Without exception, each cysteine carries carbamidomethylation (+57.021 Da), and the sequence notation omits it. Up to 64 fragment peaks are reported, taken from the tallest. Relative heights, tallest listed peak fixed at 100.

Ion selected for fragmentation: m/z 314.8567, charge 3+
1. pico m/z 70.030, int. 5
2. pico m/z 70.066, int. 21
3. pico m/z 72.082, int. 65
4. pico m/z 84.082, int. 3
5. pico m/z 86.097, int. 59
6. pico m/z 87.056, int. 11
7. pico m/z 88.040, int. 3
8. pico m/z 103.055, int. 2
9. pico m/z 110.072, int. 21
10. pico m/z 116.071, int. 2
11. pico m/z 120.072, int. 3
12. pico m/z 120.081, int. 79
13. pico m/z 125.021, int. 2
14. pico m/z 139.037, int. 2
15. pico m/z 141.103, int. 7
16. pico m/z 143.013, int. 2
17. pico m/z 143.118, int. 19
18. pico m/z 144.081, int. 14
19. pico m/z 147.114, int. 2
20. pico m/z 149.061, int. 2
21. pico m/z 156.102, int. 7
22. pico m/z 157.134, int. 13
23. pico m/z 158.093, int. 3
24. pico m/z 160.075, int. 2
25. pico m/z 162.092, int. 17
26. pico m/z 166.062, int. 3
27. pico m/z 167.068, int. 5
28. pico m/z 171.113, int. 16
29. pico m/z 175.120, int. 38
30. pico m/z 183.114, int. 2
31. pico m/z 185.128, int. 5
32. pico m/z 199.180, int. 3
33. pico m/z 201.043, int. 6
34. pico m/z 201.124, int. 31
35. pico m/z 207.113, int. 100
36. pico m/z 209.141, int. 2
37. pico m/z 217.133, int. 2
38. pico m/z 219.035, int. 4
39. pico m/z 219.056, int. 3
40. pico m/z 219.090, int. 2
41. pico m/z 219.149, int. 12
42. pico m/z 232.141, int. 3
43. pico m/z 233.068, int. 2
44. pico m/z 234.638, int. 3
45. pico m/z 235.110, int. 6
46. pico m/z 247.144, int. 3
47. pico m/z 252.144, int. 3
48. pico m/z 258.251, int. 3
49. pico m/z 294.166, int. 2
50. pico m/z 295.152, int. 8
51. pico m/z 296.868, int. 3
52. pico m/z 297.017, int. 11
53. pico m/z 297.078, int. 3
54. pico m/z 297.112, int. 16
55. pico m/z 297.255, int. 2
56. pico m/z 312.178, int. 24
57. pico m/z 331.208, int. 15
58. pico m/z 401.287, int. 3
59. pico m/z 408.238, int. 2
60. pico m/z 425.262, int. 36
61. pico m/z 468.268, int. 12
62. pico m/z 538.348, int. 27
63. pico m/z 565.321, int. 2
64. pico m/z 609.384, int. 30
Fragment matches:
175.12 y1
312.18 y2
425.26 y3
538.35 y4
609.38 y5
235.11 b2
158.09 y1-NH3
294.17 y2-H2O
295.15 y2-NH3
408.24 y3-NH3
207.11 a2
143.12 int(VA-CO)
157.13 int(AL-CO)
171.11 int(VA)
185.13 int(AL)
219.15 int(FV-CO)
247.14 int(FV)
72.08 V immonium
86.10 L/I immonium
110.07 H immonium
120.08 F immonium
Best match: SFVALLHR
Certainty: 0.99
Mods: none | Theoretical neutral mass: 941.5447 Da | Error: +3.8 ppm | Share of listed intensity explained: 70% | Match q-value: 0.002 | Precursor neutral mass: 941.548 Da | Cleavage: one end was not made by the enzyme | Order taken from the database: S1-F2

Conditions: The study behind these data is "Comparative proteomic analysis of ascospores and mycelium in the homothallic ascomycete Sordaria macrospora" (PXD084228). Taxonomy: Sordaria macrospora. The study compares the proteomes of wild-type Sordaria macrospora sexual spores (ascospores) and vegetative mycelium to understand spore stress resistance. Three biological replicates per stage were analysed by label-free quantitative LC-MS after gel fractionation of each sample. Sample details: genotype: wild type; medium: SWG medium. The protease here was trypsin. The instrument in this experiment was Q Exactive HF; ions were fragmented by HCD.